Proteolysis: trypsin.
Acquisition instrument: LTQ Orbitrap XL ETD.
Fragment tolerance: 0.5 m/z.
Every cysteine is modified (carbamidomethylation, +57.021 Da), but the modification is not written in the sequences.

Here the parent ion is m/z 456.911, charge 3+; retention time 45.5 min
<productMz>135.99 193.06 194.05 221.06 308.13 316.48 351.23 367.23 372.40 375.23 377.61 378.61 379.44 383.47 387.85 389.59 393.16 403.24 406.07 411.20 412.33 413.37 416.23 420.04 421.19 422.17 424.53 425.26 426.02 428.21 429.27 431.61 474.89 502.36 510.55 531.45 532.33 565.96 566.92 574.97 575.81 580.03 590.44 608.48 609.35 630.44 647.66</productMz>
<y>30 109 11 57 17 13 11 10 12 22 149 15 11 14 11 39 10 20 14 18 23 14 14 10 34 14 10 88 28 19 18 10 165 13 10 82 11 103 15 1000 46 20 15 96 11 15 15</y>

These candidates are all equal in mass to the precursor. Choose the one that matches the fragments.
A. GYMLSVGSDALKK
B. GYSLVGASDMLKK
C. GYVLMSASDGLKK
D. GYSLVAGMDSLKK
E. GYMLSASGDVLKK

Result: D, GYSLVAGMDSLKK.

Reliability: 0.99
Assignments:
135.99  imm Y
193.06  a2
221.06  b2
377.61  y11-H2O+++
389.59  y7++
421.19  b4
425.26  y8++
474.89  y9++
531.45  y10++
565.96  y11-H2O++
574.97  y11++